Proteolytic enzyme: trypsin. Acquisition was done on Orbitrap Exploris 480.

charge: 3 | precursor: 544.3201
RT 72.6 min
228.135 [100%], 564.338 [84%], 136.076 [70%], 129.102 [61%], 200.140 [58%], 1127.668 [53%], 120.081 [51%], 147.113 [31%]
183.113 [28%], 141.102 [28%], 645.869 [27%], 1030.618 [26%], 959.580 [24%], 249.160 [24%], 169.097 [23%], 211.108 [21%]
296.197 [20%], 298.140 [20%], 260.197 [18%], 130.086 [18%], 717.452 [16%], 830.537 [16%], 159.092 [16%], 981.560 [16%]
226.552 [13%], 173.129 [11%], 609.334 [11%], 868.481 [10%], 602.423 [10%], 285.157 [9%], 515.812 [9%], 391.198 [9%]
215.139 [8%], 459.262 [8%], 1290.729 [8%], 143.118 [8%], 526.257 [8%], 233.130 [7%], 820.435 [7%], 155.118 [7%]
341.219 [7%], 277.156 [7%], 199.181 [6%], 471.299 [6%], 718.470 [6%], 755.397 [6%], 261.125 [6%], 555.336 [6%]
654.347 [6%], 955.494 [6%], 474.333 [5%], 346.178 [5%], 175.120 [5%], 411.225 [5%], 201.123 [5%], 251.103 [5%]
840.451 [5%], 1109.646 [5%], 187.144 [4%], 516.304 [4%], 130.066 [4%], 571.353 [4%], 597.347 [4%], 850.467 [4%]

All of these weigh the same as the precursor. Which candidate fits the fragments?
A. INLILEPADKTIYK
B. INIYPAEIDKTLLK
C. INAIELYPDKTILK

INIYPAEIDKTLLK, choice B.

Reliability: very strong, 99%
Assigned peaks:
  147.113 y1 +K
  260.197 y2 +L
  187.144 y3++ +L
  474.333 y4 +T
  602.423 y5 +K
  717.452 y6 +D
  830.537 y7 +I
  959.580 y8 +E
  1030.618 y9 +A
  515.812 y9++
  1127.668 y10 +P
  564.338 y10++
  1290.729 y11 +Y
  645.869 y11++
  228.135 b2 +IN
  341.219 b3 +I
  129.102 y1-H2O
  130.086 y1-NH3
  555.336 y10-H2O++
  211.108 b2-NH3
  200.140 a2
  141.102 internal PA-CO
  169.097 internal PA
  215.139 internal TL
  233.130 internal YP-CO
  249.160 internal IY-CO
  261.125 internal YP
  277.156 internal IY
  298.140 internal PAE
  391.198 internal NIY
  411.225 internal PAEI
  654.347 internal PAEIDK
  136.076 immonium Y